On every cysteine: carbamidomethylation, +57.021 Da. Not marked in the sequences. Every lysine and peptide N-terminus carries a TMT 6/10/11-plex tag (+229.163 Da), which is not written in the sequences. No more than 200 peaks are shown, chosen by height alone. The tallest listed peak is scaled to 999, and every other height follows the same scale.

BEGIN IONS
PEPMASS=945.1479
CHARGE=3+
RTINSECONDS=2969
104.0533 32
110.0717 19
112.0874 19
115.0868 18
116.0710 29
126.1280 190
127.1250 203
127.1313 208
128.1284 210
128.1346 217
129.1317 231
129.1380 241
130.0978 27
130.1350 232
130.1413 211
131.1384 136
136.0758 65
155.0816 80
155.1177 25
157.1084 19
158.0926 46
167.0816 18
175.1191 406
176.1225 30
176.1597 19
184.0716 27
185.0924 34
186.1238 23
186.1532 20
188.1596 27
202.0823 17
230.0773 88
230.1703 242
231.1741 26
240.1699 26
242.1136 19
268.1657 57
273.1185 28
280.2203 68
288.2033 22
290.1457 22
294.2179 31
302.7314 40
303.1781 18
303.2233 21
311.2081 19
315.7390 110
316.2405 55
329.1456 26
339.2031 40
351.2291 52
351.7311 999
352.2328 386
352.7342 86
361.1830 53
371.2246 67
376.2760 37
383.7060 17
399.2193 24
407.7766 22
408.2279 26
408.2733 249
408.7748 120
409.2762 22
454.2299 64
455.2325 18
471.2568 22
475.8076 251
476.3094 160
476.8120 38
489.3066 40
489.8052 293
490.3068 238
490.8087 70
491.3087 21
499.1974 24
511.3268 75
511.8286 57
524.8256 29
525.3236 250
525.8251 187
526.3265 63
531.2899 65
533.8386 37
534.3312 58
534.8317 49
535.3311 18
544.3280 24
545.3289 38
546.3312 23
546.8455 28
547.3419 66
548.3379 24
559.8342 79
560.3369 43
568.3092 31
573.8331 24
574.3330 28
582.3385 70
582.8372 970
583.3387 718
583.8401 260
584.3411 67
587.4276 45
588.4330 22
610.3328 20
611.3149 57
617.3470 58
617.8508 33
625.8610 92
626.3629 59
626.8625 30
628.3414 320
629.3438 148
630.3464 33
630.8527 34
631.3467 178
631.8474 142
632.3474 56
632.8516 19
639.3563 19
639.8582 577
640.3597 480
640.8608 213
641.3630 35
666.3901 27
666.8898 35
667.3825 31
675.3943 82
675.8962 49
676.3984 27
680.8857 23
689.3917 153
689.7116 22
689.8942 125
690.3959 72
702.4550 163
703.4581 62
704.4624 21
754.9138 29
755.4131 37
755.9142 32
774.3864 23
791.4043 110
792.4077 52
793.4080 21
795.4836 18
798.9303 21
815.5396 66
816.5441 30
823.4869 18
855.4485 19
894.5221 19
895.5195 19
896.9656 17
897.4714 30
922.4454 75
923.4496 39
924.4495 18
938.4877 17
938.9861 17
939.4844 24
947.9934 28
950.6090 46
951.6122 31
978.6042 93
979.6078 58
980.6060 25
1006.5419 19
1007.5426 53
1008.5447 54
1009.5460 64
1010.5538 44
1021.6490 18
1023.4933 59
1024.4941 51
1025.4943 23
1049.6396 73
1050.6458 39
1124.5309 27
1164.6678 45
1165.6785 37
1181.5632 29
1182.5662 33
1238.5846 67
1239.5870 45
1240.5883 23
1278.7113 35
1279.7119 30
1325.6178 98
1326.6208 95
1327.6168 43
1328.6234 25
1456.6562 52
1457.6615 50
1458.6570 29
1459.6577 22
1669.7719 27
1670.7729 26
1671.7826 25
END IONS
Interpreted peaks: 175.1191 y1, 290.1457 y2, 361.1830 y3, 531.2899 y5, 628.3414 y6, 791.4043 y7, 922.4454 y8, 1023.4933 y9, 1124.5309 y10, 1181.5632 y11, 1238.5846 y12, 1325.6178 y13, 1456.6562 y14, 1669.7719 y16, 587.4276 b1, 294.2179 b1^2+, 702.4550 b2, 351.7311 b2^2+, 815.5396 b3, 408.2733 b3^2+, 978.6042 b4, 489.8052 b4^2+, 1049.6396 b5, 525.3236 b5^2+, 1164.6678 b6, 582.8372 b6^2+, 1278.7113 b7, 639.8582 b7^2+, 689.3917 b8^2+, 754.9138 b9^2+, 855.4485 b12^2+, 157.1084 y1-H2O, 158.0926 y1-NH3, 273.1185 y2-NH3, 610.3328 y6-H2O, 611.3149 y6-NH3, 573.8331 b6-H2O^2+, 630.8527 b7-H2O^2+, 631.3467 b7-NH3^2+, 680.8857 b8-NH3^2+, 896.9656 b13-H2O^2+, 947.9934 b14-NH3^2+, 950.6090 a4, 1021.6490 a5, 155.0816 PG internal, 184.0716 SGG-H2O internal, 202.0823 SGG internal, 230.0773 N[Deamidated]N internal, 268.1657 PGI internal, 329.1456 N[Deamidated]NV internal, 339.2031 PGIA internal, 454.2299 PGIAD internal, 104.0533 Imm-M, 112.0874 Imm-R-NH3, 136.0758 Imm-Y, 230.1703 tag ion, 126.1280 tag reporter, 127.1250 tag reporter, 127.1313 tag reporter, 128.1284 tag reporter, 128.1346 tag reporter, 129.1317 tag reporter, 129.1380 tag reporter, 130.1350 tag reporter, 130.1413 tag reporter, 131.1384 tag reporter, 176.1225 y1 M+1, 231.1741 tag ion M+1, 352.2328 b2^2+ M+1, 352.7342 b2^2+ M+2, 408.7748 b3^2+ M+1, 409.2762 b3^2+ M+2, 455.2325 PGIAD internal M+1, 490.3068 b4^2+ M+1, 490.8087 b4^2+ M+2, 491.3087 b4^2+ M+3, 525.8251 b5^2+ M+1, 526.3265 b5^2+ M+2, 574.3330 b6-H2O^2+ M+1, 583.3387 b6^2+ M+1, 583.8401 b6^2+ M+2, 584.3411 b6^2+ M+3, 588.4330 b1 M+1, 629.3438 y6 M+1, 630.3464 y6 M+2, 631.8474 b7-NH3^2+ M+1, 632.3474 b7-NH3^2+ M+2, 632.8516 b7-NH3^2+ M+3, 640.3597 b7^2+ M+1, 640.8608 b7^2+ M+2, 641.3630 b7^2+ M+3, 689.8942 b8^2+ M+1, 690.3959 b8^2+ M+2, 703.4581 b2 M+1, 704.4624 b2 M+2, 755.4131 b9^2+ M+1, 755.9142 b9^2+ M+2, 792.4077 y7 M+1, 793.4080 y7 M+2, 816.5441 b3 M+1, 897.4714 b13-H2O^2+ M+1, 923.4496 y8 M+1, 924.4495 y8 M+2, 951.6122 a4 M+1, 979.6078 b4 M+1, 980.6060 b4 M+2, 1024.4941 y9 M+1, 1025.4943 y9 M+2, 1050.6458 b5 M+1, 1165.6785 b6 M+1, 1182.5662 y11 M+1, 1239.5870 y12 M+1, 1240.5883 y12 M+2, 1279.7119 b7 M+1, 1326.6208 y13 M+1, 1327.6168 y13 M+2, 1328.6234 y13 M+3, 1457.6615 y14 M+1, 1458.6570 y14 M+2, 1459.6577 y14 M+3, 1670.7729 y16 M+1, 1671.7826 y16 M+2
Putative peptide: KDLYAN[Deamidated]NVMSGGTTMYPGIADR, 99%
Chemical formula: C117[13C]8H199N29[15N]2O39S2; Calculated mass: 2832.4192 Da; Precursor mass error: +0.9 ppm; Bond coverage: 20 of 21; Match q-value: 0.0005; Neutral mass: 2832.422 Da; Residues the ladder does not order: G18-I19

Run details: The sample under study is from Mus musculus. Protease for the digest: trypsin. Instrument: Q Exactive, HCD.